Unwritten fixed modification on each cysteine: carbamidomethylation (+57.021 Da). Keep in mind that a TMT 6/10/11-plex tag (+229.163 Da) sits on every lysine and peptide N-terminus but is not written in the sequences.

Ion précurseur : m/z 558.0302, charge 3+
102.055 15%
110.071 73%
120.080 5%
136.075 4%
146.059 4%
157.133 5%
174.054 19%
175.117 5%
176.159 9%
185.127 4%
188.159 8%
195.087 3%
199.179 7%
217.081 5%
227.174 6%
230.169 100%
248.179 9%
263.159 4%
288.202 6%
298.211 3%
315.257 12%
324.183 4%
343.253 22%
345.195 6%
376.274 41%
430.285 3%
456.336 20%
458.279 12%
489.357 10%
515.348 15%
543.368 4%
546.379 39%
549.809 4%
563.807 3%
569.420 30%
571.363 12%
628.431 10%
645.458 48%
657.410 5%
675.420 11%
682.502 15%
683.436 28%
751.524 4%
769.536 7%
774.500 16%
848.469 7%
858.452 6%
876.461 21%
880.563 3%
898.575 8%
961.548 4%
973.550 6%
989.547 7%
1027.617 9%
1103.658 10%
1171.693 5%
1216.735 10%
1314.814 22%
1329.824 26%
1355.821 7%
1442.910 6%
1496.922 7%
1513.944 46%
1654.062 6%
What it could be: {"ILLLSEELRK": 0.99}
Modified residues: only the fixed ones; Calculated monoisotopic mass: 1671.0700 Da; Matched intensity: 48%; Backbone bonds with an ion: 8 of 9; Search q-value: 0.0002; Protein: Tropomyosin (NEMVEDRAFT_v1g184098, A7S0C0); Residues: 52-61; Species: Nematostella vectensis; Precursor neutral mass: 1671.069 Da; Order taken from the database: L8-R9
Labelled peaks: [(376.274, "y1"), (645.458, "y3"), (774.500, "y4"), (1103.658, "y7"), (1216.735, "y8"), (1329.824, "y9"), (343.253, "b1"), (456.336, "b2"), (569.420, "b3"), (682.502, "b4"), (769.536, "b5"), (898.575, "b6"), (1027.617, "b7"), (515.348, "y2-17"), (628.431, "y3-17"), (973.550, "y6-17"), (751.524, "b5-18"), (880.563, "b6-18"), (315.257, "a1"), (102.055, "immonium E"), (230.169, "intact tag")]

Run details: The sample originates from Nematostella vectensis. Digestion was done with trypsin. The instrument in this experiment was Q Exactive.